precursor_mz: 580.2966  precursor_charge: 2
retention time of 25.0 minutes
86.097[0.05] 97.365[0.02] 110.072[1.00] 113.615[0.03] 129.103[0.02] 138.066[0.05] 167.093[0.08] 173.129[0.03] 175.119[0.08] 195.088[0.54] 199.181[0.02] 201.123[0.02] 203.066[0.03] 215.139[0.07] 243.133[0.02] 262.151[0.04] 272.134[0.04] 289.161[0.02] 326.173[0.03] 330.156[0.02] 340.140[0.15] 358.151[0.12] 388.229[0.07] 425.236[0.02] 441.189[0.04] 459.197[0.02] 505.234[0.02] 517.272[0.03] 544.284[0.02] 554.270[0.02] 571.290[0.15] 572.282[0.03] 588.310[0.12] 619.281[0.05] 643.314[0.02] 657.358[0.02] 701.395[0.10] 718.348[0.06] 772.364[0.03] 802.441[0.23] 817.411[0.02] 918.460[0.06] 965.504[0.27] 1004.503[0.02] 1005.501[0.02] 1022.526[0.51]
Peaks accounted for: 86.097: imm L/I; 110.072: imm H; 167.093: a2; 175.119: y1; 195.088: b2; 215.139: int. TL; 272.134: y2-NH3; 289.161: y2; 330.156: a3; 340.140: b3-H2O; 358.151: b3; 388.229: y3; 441.189: b4-H2O; 459.197: b4; 517.272: y4; 544.284: a5; 554.270: b5-H2O; 571.290: prec-H2O²⁺; 572.282: b5; 588.310: y5; 643.314: b6; 701.395: y6; 772.364: b7; 802.441: y7; 965.504: y8; 1005.501: y9-NH3; 1022.526: y9
Proposed peptide: HGYTLAEVNR
ID confidence: 0.99
Other candidates: nothing close
PTMs: none | Elemental formula: C50H78N16O16 | Error: +0.4 ppm | Backbone bonds with an ion: 9 of 9 | Protein match: Cobyrinic acid a,c-diamide synthase (Pden_5035, A1BC51) | Taxon: Paracoccus denitrificans

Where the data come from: The analysed material came from Paracoccus denitrificans SD1. Protein digestion was performed with trypsin. The mass spectrometer used was Orbitrap Exploris 480, with HCD as the fragmentation method.